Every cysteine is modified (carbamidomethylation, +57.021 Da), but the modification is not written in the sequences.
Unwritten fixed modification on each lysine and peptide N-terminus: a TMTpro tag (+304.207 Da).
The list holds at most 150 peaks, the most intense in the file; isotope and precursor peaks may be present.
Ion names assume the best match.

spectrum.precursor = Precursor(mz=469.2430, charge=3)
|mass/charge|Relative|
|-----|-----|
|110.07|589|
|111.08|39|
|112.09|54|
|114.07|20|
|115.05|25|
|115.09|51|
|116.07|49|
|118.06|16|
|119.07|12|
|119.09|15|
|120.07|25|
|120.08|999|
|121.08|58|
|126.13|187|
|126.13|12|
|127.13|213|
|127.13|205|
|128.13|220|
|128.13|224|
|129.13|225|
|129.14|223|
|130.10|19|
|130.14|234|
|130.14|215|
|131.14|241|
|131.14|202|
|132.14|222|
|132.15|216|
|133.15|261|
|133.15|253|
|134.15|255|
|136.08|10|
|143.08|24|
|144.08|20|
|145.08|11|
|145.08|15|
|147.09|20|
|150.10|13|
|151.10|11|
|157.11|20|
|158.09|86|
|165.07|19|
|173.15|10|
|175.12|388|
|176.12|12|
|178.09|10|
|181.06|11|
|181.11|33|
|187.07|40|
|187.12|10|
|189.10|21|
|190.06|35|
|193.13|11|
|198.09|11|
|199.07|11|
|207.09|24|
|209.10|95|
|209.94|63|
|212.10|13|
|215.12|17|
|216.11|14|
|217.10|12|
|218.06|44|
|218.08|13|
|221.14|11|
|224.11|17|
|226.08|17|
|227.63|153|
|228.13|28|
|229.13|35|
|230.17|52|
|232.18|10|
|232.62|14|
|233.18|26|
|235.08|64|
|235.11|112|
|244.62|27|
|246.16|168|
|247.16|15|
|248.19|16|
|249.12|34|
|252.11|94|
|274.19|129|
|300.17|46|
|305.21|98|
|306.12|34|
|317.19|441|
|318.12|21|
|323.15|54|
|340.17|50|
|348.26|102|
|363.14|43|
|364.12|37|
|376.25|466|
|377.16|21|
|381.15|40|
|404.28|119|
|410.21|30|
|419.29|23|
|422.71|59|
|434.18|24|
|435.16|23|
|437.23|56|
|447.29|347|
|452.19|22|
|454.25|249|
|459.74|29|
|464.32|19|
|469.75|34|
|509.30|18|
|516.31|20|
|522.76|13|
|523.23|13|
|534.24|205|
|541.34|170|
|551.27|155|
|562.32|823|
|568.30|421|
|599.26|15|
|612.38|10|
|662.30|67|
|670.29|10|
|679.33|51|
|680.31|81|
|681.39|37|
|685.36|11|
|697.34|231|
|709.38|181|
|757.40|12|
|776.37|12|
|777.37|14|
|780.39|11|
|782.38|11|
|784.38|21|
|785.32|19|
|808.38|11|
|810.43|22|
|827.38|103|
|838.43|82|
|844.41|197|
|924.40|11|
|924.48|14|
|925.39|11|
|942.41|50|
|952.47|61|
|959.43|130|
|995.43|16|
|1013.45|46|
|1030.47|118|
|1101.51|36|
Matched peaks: 175.12 y1, 246.16 y2, 317.19 y3, 454.25 y4, 227.63 y4 2+, 568.30 y5, 697.34 y6, 844.41 y7, 422.71 y7 2+, 959.43 y8, 1030.47 y9, 376.25 b1, 447.29 b2, 562.32 b3, 709.38 b4, 838.43 b5, 952.47 b6, 157.11 y1-H2O, 158.09 y1-NH3, 229.13 y2-NH3, 300.17 y3-NH3, 437.23 y4-NH3, 551.27 y5-NH3, 679.33 y6-H2O, 680.31 y6-NH3, 340.17 y6-H2O 2+, 827.38 y7-NH3, 942.41 y8-NH3, 1013.45 y9-NH3, 348.26 a1, 419.29 a2, 681.39 a4, 810.43 a5, 924.48 a6, 115.09 int AA-CO, 143.08 int AA, 181.11 int HA-CO, 187.07 int AN(deam), 209.10 int HA, 224.11 int NH-CO, 252.11 int NH, 323.15 int NHA, 363.14 int ENH-H2O, 381.15 int ENH, 452.19 int ENHA, 110.07 H immonium, 112.09 R-NH3 immonium, 120.08 F immonium, 305.21 cleaved tag, 126.13 reporter ion, 126.13 reporter ion, 127.13 reporter ion, 127.13 reporter ion, 128.13 reporter ion, 128.13 reporter ion, 129.13 reporter ion, 129.14 reporter ion, 130.14 reporter ion, 130.14 reporter ion, 131.14 reporter ion, 131.14 reporter ion, 132.14 reporter ion, 132.15 reporter ion, 133.15 reporter ion, 133.15 reporter ion, 134.15 reporter ion, 111.08 H immonium isotope, 121.08 F immonium isotope, 176.12 y1 isotope, 228.13 y4 2+ isotope, 247.16 y2 isotope
Proposed sequence: AAN(deam)FENHAAR, 99%
Modified residues: deamidation on N3 | Molecular formula: C54[13C]7H93N17[15N]2O19 | Error: +0.1 ppm | Backbone bonds with an ion: 9 of 9 | Protein: Vinculin (VCL, A0A9F2N7E9) | Position in protein: 630-639 | Protein's organism: Python bivittatus | Precursor neutral mass: 1404.707 Da | Order taken from the database: none

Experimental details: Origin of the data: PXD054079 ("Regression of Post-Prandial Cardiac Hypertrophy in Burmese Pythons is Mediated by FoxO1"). The analysed material came from Python bivittatus. Experimental condition: material: heart ventricle tissue; mixed: pooled feeding timepoints (TMT multiplex). The peptides come from proteins digested with trypsin. Note that the instrument was Q Exactive HF-X. Where isotope peaks gave a fragment's charge, it was converted to its singly charged m/z.